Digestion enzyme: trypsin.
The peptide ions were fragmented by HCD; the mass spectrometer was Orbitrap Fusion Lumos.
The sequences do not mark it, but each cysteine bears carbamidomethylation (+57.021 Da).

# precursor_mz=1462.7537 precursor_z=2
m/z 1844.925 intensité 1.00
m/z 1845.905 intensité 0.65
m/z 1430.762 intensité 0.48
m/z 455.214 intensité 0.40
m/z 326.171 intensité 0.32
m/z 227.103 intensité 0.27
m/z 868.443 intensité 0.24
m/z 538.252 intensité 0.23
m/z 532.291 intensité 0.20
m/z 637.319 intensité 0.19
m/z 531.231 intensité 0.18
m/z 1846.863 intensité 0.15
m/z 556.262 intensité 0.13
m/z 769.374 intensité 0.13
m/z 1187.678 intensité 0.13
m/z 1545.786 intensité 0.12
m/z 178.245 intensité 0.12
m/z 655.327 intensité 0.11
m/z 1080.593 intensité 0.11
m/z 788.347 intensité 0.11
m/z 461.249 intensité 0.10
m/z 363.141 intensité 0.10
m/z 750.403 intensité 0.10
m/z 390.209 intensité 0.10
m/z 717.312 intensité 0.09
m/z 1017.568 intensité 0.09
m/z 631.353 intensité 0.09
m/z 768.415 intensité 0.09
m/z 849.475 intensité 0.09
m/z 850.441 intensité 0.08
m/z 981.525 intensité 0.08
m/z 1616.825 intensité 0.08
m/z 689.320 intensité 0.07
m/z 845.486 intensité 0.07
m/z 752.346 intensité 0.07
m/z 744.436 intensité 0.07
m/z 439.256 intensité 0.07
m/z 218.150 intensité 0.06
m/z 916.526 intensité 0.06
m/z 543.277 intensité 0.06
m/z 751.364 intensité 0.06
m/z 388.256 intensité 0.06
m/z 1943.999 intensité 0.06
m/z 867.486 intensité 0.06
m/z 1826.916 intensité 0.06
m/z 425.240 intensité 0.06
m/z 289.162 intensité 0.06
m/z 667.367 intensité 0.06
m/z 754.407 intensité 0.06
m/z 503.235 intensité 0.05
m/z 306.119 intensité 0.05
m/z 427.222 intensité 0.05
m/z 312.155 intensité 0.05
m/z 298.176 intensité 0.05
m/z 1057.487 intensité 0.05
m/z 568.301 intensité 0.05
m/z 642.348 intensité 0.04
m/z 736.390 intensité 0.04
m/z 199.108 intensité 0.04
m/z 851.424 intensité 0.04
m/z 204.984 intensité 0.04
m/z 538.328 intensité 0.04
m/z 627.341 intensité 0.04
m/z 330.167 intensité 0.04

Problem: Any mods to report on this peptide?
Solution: No, none.

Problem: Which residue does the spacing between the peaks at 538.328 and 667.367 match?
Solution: gap=129.039; residue=glutamate (E); residue mass=129.043

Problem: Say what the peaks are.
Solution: 199.108 = internal PE-CO, 227.103 = internal PE, 289.162 = y3, 312.155 = internal VET-H2O, 326.171 = internal PEV, 330.167 = internal VET, 390.209 = y4, 439.256 = b4, 455.214 = internal PEVE, 461.249 = y5, 532.291 = y6, 538.328 = b5, 556.262 = internal PEVET, 631.353 = y7, 655.327 = internal PEVETV, 667.367 = b6, 744.436 = y8, 750.403 = b7-H2O, 768.415 = b7, 845.486 = y9, 849.475 = b8-H2O, 867.486 = b8, 916.526 = y10, 981.525 = b9, 1017.568 = y11, 1080.593 = b10, 1187.678 = y13, 1430.762 = y16, 1545.786 = y17, 1616.825 = y18, 1826.916 = y20-H2O, 1844.925 = y20, 1943.999 = y21

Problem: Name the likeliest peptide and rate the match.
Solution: VLPEVETVNVPMADGGEGLTATLVAATGGR
Estimated confidence: high, 99%

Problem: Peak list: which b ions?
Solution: b4, b5, b6, b7, b8, b9 and b10.

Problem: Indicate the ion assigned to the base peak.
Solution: m/z 1844.925 corresponds to y20, i.e. the last 20 residues (PMADGGEGLTATLVAATGGR), charge 1+.